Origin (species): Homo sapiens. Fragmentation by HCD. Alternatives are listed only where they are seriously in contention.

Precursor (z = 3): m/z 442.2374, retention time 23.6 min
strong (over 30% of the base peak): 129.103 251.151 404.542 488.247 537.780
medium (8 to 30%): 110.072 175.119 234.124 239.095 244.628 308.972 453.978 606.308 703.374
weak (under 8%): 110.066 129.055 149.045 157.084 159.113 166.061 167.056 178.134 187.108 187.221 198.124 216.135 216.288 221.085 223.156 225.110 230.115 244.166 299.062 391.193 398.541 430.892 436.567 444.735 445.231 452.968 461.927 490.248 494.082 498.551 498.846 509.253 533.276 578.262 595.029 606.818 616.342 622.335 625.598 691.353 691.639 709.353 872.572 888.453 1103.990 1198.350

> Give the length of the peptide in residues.
Residue count: 12.

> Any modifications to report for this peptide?
Modifications to report: none.

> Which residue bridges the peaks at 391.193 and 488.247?
Gap: 97.054 | Match: proline (P) | Residue mass: 97.053

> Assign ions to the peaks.
110.072 → immonium H
159.113 → int. SV-CO
175.119 → y1
187.108 → int. SV
198.124 → int. SK-H2O
216.135 → int. SK
223.156 → a2
244.628 → y4^2
251.151 → b2
391.193 → y3
404.542 → y11^3
436.567 → parent-NH3^3
444.735 → y8^2
488.247 → y4
533.276 → b5-H2O
537.780 → y10^2
606.308 → y11^2
616.342 → y5
622.335 → b6
691.353 → b7-H2O
703.374 → y6
709.353 → b7
888.453 → y8

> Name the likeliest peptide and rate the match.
{"LHSVNASKPSER": "secure"}